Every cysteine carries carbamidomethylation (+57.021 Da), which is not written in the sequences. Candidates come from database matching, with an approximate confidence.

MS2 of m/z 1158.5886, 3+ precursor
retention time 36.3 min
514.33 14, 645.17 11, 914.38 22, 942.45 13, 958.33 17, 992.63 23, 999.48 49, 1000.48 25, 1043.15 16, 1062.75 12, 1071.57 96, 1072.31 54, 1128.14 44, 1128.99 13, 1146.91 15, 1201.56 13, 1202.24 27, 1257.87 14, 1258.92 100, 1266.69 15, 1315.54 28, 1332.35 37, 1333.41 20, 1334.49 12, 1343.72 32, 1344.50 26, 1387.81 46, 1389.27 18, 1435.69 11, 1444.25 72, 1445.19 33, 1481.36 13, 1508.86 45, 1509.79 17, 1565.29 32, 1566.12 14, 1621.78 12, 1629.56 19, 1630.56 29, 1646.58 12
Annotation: 514.33 (y5), 645.17 (y6 +M), 942.45 (y9 +PSI), 999.48 (y10 +G), 914.38 (y19^2+), 992.63 (y21^2+ +GV), 1043.15 (y22^2+ +T), 1071.57 (y23^2+ +G), 1128.14 (y24^2+ +I), 1201.56 (y25^2+ +F), 1258.92 (y26^2+ +N), 1343.72 (y28^2+ +GI), 1444.25 (y30^2+ +NS), 1508.86 (y31^2+ +E), 1565.29 (y32^2+ +L), 958.33 (b9), 1072.31 (b10 +N), 1332.35 (b12 +FI), 1646.58 (b16), 1266.69 (b26^2+), 1202.24 (b11-NH3), 1435.69 (y30-NH3^2+ or y30-H2O^2+), 1629.56 (y33^2+ or b16-NH3), 1000.48 (y10 13C), 1333.41 (b12 13C)
Rank 1: SKELENSGINFIGTGVSGGEEGALKGPSIMPGGQR (high, 99%)
Error: +5.3 ppm | Cleavages seen: 15 of 34 | Protein: 6-phosphogluconate dehydrogenase, decarboxylating (C8U37_10721, A0A2T5ILF1) | Location: 112-146 | Species: Trichococcus patagoniensis | Measured neutral mass: 3472.744 Da | Residues whose order the peaks leave open: S1-E3, N6-S7, G8-I9, G15-V16, S17-K25, P27-I29, P31-R35

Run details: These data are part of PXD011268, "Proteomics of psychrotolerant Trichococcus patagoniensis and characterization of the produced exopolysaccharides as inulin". Origin (species): Trichococcus patagoniensis. enzyme=trypsin. Fragment spectra were generated by CID and measured on LTQ Orbitrap. The fragment scans are low resolution (about ±0.5 m/z).